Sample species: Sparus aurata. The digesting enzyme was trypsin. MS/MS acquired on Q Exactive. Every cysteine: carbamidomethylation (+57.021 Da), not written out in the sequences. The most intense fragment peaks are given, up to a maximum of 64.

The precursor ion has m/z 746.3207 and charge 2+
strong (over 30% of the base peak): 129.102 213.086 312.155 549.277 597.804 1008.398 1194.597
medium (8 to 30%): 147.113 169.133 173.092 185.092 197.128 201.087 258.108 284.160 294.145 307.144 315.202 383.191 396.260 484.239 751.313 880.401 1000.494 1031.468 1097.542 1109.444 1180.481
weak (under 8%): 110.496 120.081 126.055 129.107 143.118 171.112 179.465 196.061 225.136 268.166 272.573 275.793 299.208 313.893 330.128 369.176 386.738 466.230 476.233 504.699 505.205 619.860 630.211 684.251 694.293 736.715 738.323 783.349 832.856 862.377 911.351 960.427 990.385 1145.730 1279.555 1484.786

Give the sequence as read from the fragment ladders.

Precursor m/z 746.3207 at 2+ works out to 1490.627 Da neutral mass.

y-ion series, C-terminus onward, starting at 19.018 (water plus a proton):
y1 147.113: +128.095 = K
y2 307.144: +160.031 = C(+57.02)
y ion 694.293: +387.149 = an unread stretch
y ion 751.313: +57.020 = G
y ion 911.351: +160.038 = C(+57.02)
y ion 1008.398: +97.047 = P
y ion 1109.444: +101.046 = T
y ion 1180.481: +71.037 = A
y ion 1279.555: +99.074 = V
Interval from the last y ion to the full peptide (MH+): 212.08 = a gap that may be D + P (this step gives no order)

Reading the b ions from the N-terminus, with a proton (1.007) as the start:
b2 213.086: +212.079 = a gap that may be D + P (this step gives no order)
b3 312.155: +99.069 = V
b4 383.191: +71.036 = A
b5 484.239: +101.048 = T

Partial sequence: [gap 212.079]VATPCG[gap 387.149]CK.

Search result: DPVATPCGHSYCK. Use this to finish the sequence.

The gap of 212.079 is DP, calculated 212.080.
The gap of 387.149 is HSY, calculated 387.154.
Whole peptide: calculated 1490.628 Da, measured 1490.627.

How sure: 99%
Ions assigned:
m/z 147.113: y1+
m/z 307.144: y2+
m/z 694.293: y5+
m/z 751.313: y6+
m/z 911.351: y7+
m/z 1008.398: y8+
m/z 504.699: y8++
m/z 1109.444: y9+
m/z 1180.481: y10+
m/z 1279.555: y11+
m/z 213.086: b2+
m/z 312.155: b3+
m/z 383.191: b4+
m/z 484.239: b5+
m/z 129.102: y1-H2O+
m/z 990.385: y8-H2O+
m/z 294.145: b3-H2O+
m/z 466.230: b5-H2O+
m/z 185.092: a2+
m/z 284.160: a3+
m/z 268.166: internal PVA
m/z 505.205: y8++ M+1